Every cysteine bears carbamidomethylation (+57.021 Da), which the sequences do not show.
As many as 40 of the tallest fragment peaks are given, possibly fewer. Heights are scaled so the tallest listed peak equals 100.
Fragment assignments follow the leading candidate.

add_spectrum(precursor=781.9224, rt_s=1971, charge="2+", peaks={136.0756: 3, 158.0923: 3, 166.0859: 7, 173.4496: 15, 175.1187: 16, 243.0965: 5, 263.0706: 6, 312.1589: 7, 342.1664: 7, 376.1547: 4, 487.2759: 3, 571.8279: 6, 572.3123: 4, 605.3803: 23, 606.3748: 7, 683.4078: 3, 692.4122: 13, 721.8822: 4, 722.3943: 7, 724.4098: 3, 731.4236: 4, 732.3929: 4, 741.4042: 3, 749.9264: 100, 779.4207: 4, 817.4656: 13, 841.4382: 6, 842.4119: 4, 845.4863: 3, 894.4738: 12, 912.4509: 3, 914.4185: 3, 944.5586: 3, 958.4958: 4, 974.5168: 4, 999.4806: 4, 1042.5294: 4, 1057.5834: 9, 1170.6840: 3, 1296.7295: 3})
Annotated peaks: y1-NH3 (158.0923); y1 (175.1187); b2 (263.0706); b3-CH4SO (312.1589); b3 (376.1547); y8++ (487.2759); y5 (605.3803); y12-CH4SO++ (692.4122); y12++ (724.4098); precursor-CH4SO++ (749.9264); y7 (817.4656); b8-CH4SO (894.4738); y9-NH3 (1057.5834); y10-NH3 (1170.6840)
Match: DM(+15.99)IITRPDIGFLR
Assignment confidence: 99%
Modifications: oxidation on M2
Formula: C69H115N19O20S
Calculated monoisotopic mass: 1561.8286 Da
Bond coverage: 7 of 12
Source protein: Clavesin-1 (Clvs1, Q9D4C9)
Neutral mass: 1561.830 Da

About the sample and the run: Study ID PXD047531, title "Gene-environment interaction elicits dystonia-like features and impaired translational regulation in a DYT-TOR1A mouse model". The sample was obtained from Mus musculus. The study tests whether a peripheral nerve crush injury triggers dystonia-like movement in mice carrying the DYT-TOR1A knock-in mutation, compared with wild-type mice. Cortex, striatum and cerebellum from injured and naive animals were profiled by proteomics as part of a multi-omic analysis. The sample: material: cerebral cortex; treatment: naive (no nerve injury); fraction: 5. For digestion, trypsin was used. Fragmentation by HCD; spectra measured on Orbitrap Fusion.